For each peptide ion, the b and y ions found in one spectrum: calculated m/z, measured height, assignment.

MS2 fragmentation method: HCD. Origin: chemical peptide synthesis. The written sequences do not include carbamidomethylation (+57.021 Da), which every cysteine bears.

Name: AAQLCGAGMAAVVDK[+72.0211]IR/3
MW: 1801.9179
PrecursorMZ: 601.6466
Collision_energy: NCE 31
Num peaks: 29
143.081 12 b2
175.119 23 y1
244.663 1 y3++
271.140 12 b3
288.203 10 y2
302.177 2 y4++
351.711 7 y5++
384.224 6 b4
401.245 5 y6++
436.764 1 y7++
472.282 1 y8++
488.319 23 y3
601.276 3 b6
603.346 69 y4
630.342 1 y12++
672.313 1 b7
702.414 100 y5
729.335 4 b8
801.483 39 y6
814.910 1 b16++
860.375 1 b9
872.520 26 y7
931.412 1 b10
943.557 14 y8
1002.450 1 b11
1074.598 1 y9
1131.619 4 y10
1202.656 1 y11
1259.678 4 y12

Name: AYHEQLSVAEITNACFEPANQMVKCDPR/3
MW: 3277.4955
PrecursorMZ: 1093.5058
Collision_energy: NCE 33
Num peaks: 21
175.119 11 y1
272.172 100 y2
372.167 4 b3
387.199 2 y3
500.248 2 b9++
501.209 4 b4
564.770 3 b10++
621.312 2 b11++
629.268 6 b5
671.836 3 b12++
742.352 10 b6
764.376 6 b14++
829.384 5 b7
928.452 6 b8
999.489 6 b9
1128.532 17 b10
1241.616 10 b11
1315.625 13 y11
1342.664 2 b12
1527.744 5 b14
1591.736 2 y13

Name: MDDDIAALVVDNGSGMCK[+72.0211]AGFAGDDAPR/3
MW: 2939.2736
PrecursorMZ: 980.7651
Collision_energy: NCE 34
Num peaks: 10
175.119 100 y1
272.172 11 y2
287.135 10 y5++
343.209 20 y3
458.236 13 y4
630.284 11 y6
701.321 15 y7
905.411 35 y9
944.439 23 b9
976.448 37 y10